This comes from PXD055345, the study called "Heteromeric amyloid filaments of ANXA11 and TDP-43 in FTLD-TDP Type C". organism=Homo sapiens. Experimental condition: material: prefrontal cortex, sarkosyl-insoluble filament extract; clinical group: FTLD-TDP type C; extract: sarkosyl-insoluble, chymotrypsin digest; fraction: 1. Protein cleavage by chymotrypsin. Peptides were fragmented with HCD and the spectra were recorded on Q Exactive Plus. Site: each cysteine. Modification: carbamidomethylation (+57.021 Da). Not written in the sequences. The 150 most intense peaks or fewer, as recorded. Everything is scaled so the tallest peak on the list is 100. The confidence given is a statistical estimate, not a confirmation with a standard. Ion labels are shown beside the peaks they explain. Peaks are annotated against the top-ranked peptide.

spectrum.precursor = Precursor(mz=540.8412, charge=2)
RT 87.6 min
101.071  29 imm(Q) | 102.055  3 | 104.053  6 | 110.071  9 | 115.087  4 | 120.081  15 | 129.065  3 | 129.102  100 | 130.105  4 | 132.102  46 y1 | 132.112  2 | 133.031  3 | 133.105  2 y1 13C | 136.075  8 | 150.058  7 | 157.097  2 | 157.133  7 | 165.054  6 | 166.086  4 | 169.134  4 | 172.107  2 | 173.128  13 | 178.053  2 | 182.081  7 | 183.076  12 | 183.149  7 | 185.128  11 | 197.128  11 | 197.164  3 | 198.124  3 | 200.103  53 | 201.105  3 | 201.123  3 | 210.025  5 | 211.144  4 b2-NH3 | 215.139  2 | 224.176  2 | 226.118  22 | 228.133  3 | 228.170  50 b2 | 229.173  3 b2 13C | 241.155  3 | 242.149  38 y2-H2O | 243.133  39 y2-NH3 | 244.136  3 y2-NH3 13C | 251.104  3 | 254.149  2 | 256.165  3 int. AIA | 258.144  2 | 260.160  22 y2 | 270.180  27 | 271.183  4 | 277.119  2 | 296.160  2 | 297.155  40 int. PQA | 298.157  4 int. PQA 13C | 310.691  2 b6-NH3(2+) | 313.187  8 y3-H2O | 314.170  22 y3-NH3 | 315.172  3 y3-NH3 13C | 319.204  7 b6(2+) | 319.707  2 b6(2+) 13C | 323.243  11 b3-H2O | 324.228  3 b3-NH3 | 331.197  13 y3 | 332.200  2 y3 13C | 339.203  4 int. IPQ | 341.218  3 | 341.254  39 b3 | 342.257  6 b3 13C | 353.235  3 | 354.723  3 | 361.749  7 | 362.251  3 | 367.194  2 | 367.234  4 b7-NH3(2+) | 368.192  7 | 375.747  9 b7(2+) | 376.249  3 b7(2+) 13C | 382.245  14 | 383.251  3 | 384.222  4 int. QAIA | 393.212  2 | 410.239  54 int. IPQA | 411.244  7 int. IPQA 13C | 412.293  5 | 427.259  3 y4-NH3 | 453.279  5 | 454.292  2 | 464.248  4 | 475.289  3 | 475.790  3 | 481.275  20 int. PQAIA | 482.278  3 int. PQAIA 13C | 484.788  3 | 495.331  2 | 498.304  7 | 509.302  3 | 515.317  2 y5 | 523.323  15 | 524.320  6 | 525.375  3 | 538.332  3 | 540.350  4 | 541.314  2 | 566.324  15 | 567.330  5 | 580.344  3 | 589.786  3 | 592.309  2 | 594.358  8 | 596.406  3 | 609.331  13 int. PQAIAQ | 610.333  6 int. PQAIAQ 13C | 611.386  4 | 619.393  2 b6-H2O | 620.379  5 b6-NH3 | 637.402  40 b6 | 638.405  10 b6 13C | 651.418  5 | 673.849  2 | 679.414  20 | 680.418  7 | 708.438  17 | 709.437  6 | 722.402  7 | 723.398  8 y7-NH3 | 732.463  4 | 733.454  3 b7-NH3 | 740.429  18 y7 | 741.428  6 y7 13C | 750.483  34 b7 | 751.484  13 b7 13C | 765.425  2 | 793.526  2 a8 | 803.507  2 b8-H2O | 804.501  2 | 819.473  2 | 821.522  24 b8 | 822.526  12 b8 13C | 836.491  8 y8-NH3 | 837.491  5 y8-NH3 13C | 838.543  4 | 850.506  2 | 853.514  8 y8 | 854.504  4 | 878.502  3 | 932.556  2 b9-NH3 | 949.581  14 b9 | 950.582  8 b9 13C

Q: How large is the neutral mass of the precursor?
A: Using (m/z − 1.00728) × 2, the mass is 1079.668 Da.

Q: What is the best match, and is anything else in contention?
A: VKIPQAIAQL
How sure: confident, 99%

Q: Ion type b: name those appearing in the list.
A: b2, b3, b6, b7, b8 and b9.

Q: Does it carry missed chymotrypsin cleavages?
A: It has none.

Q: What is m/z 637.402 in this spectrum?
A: m/z 637.402 is labelled b6, which refers to the first 6 residues (VKIPQA), charge 1+.